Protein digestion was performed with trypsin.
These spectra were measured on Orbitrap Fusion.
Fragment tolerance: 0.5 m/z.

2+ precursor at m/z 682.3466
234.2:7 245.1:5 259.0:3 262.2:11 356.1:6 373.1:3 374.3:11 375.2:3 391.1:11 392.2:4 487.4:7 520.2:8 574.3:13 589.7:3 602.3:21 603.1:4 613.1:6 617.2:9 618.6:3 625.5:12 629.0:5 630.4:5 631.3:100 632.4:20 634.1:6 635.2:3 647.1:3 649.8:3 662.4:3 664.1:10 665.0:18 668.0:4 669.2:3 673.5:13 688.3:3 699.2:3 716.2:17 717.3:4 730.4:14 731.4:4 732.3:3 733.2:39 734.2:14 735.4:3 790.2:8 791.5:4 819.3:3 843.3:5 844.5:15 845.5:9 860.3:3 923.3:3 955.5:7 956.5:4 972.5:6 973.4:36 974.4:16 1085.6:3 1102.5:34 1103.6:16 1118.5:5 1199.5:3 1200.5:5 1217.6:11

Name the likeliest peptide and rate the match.
  NFEENVGSLQVK (confidence 99%)

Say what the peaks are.
374.3 (y(3)), 574.3 (y(5)), 631.3 (y(6)), 730.4 (y(7)), 844.5 (y(8)), 973.4 (y(9)), 1102.5 (y(10)), 625.5 (y(11)++), 262.2 (b(2)), 391.1 (b(3)), 520.2 (b(4)), 634.1 (b(5)), 733.2 (b(6)), 790.2 (b(7)), 1118.5 (b(10)), 1217.6 (b(11)), 356.1 (y(3)-H2O), 955.5 (y(9)-H2O), 1085.6 (y(10)-NH3), 245.1 (b(2)-NH3), 373.1 (b(3)-H2O), 617.2 (b(5)-NH3), 716.2 (b(6)-NH3), 860.3 (b(8)-NH3), 972.5 (b(9)-H2O), 1199.5 (b(11)-H2O), 1200.5 (b(11)-NH3), 234.2 (a(2)), 673.5 (precursor-H2O++), 375.2 (y(3) isotope), 392.2 (b(3) isotope), 632.4 (y(6) isotope), 635.2 (b(5) isotope), 717.3 (b(6)-NH3 isotope), 731.4 (y(7) isotope), 734.2 (b(6) isotope), 845.5 (y(8) isotope), 974.4 (y(9) isotope), 1103.6 (y(10) isotope)

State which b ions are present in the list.
b2, b3, b4, b5, b6, b7, b10 and b11.

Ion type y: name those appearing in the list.
y3, y5, y6, y7, y8, y9, y10 and y11.

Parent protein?
NADP-dependent oxidoreductase domain-containing protein (KP509_10G076500, A0A8T2TWM8), residues 288 to 299 (other genes whose proteins hold it: 4).